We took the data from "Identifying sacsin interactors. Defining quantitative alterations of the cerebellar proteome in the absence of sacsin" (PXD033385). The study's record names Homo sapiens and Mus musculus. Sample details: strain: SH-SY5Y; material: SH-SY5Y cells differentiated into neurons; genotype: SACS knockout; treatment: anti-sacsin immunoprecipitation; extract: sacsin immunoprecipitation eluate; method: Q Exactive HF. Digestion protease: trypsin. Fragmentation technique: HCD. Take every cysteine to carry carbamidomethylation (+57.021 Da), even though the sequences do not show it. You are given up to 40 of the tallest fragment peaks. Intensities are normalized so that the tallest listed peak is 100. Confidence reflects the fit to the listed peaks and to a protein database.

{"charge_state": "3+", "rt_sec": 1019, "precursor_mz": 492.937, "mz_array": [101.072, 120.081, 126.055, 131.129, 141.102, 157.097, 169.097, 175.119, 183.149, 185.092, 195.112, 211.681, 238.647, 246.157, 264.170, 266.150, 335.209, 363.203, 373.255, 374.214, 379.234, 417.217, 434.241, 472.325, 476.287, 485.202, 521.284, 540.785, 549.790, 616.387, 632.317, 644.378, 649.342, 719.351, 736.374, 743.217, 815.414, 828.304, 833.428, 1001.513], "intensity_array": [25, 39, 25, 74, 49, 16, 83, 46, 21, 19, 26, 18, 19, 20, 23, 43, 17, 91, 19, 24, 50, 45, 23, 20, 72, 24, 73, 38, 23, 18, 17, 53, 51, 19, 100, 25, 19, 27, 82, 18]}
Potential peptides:
1) APLPPPAPSQFQAR, 99%
Modifications: none
Species: Homo sapiens
Residues whose order the peaks leave open: A1-P2, L3-P4, P6-A7
Assigned peaks:
  736.374 y6
  363.203 internal PPPA
  169.097 b2
  833.428 y7
  521.284 y4
  476.287 b5
  644.378 b7
  649.342 y5
  379.234 b4
  141.102 a2
  175.119 y1
  417.217 y7²⁺
  266.150 internal PPA
  120.081 imm(F)
  540.785 y10-H2O²⁺
  195.112 internal PP
  101.072 imm(Q)
  374.214 y3
  549.790 y10²⁺
  264.170 b3-H2O
  246.157 y2
  185.092 internal PS
  719.351 y6-NH3
  815.414 y7-H2O
  616.387 a7
  1001.513 y9
  632.317 y5-NH3
  157.097 internal PS-CO